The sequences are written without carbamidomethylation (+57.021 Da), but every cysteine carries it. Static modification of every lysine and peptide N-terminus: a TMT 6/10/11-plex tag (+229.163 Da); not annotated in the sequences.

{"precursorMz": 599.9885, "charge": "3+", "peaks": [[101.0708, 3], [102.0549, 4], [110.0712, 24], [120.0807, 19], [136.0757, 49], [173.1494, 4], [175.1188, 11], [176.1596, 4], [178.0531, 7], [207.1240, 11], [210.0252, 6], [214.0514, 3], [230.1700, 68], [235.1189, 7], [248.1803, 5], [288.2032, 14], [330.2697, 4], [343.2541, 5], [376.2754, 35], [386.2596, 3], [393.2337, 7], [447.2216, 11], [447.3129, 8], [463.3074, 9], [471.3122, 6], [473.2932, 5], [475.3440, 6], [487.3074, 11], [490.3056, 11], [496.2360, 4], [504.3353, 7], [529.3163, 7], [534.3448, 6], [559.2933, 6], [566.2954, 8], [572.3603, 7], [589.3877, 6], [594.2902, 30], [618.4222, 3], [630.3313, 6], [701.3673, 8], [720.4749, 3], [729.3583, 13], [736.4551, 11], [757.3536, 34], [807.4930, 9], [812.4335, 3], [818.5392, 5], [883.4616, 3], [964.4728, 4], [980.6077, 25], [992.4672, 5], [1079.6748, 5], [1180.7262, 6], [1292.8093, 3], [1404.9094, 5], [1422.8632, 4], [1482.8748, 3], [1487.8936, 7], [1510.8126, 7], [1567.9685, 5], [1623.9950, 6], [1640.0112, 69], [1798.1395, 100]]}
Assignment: GCFYPHAFNVK
Confidence: very strong, 99%
Runners-up: none close
Formula: C79[13C]8H126N18[15N]2O19S | Monoisotopic mass: 1796.9438 Da | Mass error: -0.1 ppm | Matched intensity: 42% | Bond coverage: 8 of 10 | Protein: Polyribonucleotide 5'-hydroxyl-kinase Clp1 (CLP1, Q92989) | Location: 310-320 | Organism: Homo sapiens | Observed mass: 1796.944 Da | Order taken from the database: G1-C2, P5-H6
Labelled peaks: {"cleaved tag": 230.1700, "immonium Y": 136.0757, "y1": 376.2754, "b4": 757.3536, "b3": 594.2902, "immonium H": 110.0712, "immonium F": 120.0807, "a4": 729.3583, "b2": 447.2216, "y4": 736.4551, "y5": 807.4930, "a3": 566.2954, "y3-NH3": 572.3603, "y3": 589.3877, "y2": 475.3440, "b6++": 496.2360}

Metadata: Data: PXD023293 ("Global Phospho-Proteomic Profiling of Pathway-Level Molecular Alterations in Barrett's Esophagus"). This one is from Homo sapiens. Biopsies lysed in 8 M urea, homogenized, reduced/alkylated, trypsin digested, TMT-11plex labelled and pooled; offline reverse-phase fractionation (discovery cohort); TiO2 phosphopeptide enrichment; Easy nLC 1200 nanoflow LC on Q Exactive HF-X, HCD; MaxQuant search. The sample: material: esophageal biopsy; multiplexed: Barrett's esophagus, paired adjacent normal and non-Barrett's control biopsies. Digestion enzyme: trypsin. Instrument for these spectra: Q Exactive HF-X. Fragment peaks have been charge-reduced to 1+ wherever their charge could be determined.